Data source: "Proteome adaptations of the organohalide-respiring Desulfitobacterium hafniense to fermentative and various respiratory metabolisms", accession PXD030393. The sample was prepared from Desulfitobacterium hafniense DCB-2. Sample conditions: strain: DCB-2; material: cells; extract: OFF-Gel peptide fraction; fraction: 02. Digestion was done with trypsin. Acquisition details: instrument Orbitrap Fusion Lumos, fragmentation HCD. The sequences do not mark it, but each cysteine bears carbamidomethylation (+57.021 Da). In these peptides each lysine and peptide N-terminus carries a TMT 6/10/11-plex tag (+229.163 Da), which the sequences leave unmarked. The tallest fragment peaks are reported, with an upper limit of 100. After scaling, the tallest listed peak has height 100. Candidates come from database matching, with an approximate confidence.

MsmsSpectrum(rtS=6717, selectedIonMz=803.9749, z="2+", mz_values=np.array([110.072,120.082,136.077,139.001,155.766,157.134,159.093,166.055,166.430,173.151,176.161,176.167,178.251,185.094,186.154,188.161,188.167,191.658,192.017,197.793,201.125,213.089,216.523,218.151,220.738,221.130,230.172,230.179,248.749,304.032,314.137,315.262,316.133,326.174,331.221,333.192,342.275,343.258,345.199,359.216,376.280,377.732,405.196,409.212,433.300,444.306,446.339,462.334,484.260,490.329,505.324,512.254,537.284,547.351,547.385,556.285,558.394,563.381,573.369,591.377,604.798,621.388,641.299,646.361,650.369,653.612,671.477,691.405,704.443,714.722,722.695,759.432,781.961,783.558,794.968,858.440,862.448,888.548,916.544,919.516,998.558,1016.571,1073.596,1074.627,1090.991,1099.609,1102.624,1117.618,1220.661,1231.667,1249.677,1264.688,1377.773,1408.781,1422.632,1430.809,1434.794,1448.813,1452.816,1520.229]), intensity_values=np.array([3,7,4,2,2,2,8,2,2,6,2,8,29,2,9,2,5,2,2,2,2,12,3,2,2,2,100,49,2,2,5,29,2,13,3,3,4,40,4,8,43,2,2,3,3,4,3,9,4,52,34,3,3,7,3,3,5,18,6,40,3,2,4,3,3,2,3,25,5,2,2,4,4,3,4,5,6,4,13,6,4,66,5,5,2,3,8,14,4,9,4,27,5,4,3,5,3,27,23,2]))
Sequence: IFTPDLWEK
Match confidence: 0.99
Runners-up: n/a
Chemical formula: C72[13C]8H121N13[15N]2O19
Theoretical neutral mass: 1605.9172 Da
Precursor error: +11.2 ppm
Intensity explained: 64%
Source protein: Phosphoribosylformylglycinamidine cyclo-ligase (purM, B8FP03)
Location: 197-205
Precursor neutral mass: 1605.935 Da
Order taken from the database: D5-L6
Identified fragments:
230.172	intact tag
1016.571	y6+
490.329	b2+
376.280	y1+
591.377	b3+
343.258	b1+
505.324	y2+
315.262	a1+
1264.688	y8+
691.405	y3+
563.381	a3+
1117.618	y7+
326.174	int(PDL)
916.544	b6+
213.089	int(PD)
1231.667	b8+
462.334	a2+
159.093	W immonium
1102.624	b7+
120.082	F immonium
573.369	b3-H2O+
919.516	y5+
314.137	int(TPD)
1074.627	a7+
888.548	a6+
641.299	int(PDLWE)
998.558	y6-H2O+
794.968	p-H2O++
1099.609	y7-H2O+
512.254	int(PDLW)
316.133	int(WE)
185.094	int(PD-CO)